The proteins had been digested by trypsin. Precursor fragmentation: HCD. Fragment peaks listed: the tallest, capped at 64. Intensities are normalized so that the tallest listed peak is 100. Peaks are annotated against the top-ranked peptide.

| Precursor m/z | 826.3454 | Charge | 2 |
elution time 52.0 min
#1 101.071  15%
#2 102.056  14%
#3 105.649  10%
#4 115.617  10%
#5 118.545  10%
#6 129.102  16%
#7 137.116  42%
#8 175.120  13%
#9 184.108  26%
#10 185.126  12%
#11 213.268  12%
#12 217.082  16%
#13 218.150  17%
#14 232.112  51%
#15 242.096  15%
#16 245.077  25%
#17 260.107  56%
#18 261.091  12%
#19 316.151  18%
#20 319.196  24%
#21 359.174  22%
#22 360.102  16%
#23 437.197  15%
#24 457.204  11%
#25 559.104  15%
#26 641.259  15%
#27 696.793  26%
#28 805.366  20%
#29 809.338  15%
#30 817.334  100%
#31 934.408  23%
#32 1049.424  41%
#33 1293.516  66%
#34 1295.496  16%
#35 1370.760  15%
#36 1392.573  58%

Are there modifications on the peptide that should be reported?
Yes. The peptide carries the following: deamidation on N4.

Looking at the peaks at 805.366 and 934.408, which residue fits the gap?
Delta = 129.042; match: glutamate (E) (residue mass 129.043).

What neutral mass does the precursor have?
It is 1650.676 Da, since (m/z − 1.00728) × 2 gives that value.

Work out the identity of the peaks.
101.071 = a1; 102.056 = Imm-E; 129.102 = y1-H2O; 217.082 = internal-DT; 218.150 = y2; 232.112 = a2; 242.096 = b2-H2O; 245.077 = internal-N[+0.9840]E; 260.107 = b2; 319.196 = y3; 359.174 = b3; 360.102 = internal-N[+0.9840]ED; 696.793 = y12++; 805.366 = y7; 817.334 = prec-H2O++; 934.408 = y8; 1049.424 = y9; 1293.516 = y11; 1392.573 = y12

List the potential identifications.
QMVN[+0.9840]EDEENQDTAK 99%